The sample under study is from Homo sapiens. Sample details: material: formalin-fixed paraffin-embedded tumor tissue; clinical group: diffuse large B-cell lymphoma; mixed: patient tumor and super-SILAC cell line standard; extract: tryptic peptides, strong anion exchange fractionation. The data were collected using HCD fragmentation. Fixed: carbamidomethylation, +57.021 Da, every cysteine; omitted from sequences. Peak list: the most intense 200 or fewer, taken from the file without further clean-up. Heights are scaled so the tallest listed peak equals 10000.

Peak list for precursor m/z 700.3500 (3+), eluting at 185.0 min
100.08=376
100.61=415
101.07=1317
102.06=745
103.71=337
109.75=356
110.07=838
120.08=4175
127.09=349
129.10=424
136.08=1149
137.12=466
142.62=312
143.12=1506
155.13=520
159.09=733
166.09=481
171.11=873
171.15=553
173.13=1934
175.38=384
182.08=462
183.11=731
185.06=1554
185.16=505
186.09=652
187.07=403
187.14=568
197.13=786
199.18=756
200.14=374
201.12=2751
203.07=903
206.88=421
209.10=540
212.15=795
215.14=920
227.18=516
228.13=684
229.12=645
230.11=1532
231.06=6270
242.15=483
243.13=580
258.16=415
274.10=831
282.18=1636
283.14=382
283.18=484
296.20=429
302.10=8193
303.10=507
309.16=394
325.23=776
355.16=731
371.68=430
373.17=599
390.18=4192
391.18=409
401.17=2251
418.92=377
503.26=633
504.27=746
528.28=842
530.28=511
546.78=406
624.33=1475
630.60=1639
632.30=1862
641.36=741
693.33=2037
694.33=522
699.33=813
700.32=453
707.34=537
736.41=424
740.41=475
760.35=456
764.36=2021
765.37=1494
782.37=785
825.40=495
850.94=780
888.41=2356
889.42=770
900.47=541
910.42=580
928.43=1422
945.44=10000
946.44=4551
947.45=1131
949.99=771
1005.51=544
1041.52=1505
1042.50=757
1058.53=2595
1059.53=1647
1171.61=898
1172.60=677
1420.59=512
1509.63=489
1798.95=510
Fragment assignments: 182.08 -> y1 +Y | 390.18 -> y3 +HA | 503.26 -> y4 +L | 632.30 -> y5 +E | 760.35 -> y6 +Q | 888.41 -> y8 +GA | 945.44 -> y9 +G | 1058.53 -> y10 +I | 1171.61 -> y11 +L | 231.06 -> b2 +DD | 302.10 -> b3 +A | 401.17 -> b4 +V | 928.43 -> b9 | 1041.52 -> b10 +L | 371.68 -> y6-H2O++ | 782.37 -> b8-H2O | 910.42 -> b9-H2O | 203.07 -> a2 | 274.10 -> a3 | 373.17 -> a4 | 143.12 -> internal AV-CO | 171.11 -> internal AV | 186.09 -> internal AN | 187.07 -> internal DA | 187.14 -> internal LT-CO | 197.13 -> internal LT-H2O | 199.18 -> internal LI-CO | 200.14 -> internal NL-CO | 209.10 -> internal HA | 215.14 -> internal LT | 227.18 -> internal LI | 228.13 -> internal NL | 230.11 -> internal TQ | 243.13 -> internal EL | 101.07 -> imm(Q) | 102.06 -> imm(E) | 110.07 -> imm(H) | 136.08 -> imm(Y) | 303.10 -> b3 iso1 | 391.18 -> y3 iso1 | 889.42 -> y8 iso1 | 946.44 -> y9 iso1 | 947.45 -> y9 iso2 | 1059.53 -> y10 iso1
Shortlist:
- DDAVANLTQLIGGAQELHAY (99%)
Mods: none
Elemental formula: C91H143N25O32
Calculated mass: 2098.0331 Da
Mass error: -2.3 ppm
Intensity explained: 60%
Backbone bonds with an ion: 12 of 19
Protein match: AP-1 complex subunit gamma-like 2 (AP1G2, O75843)
Position in protein: 436-455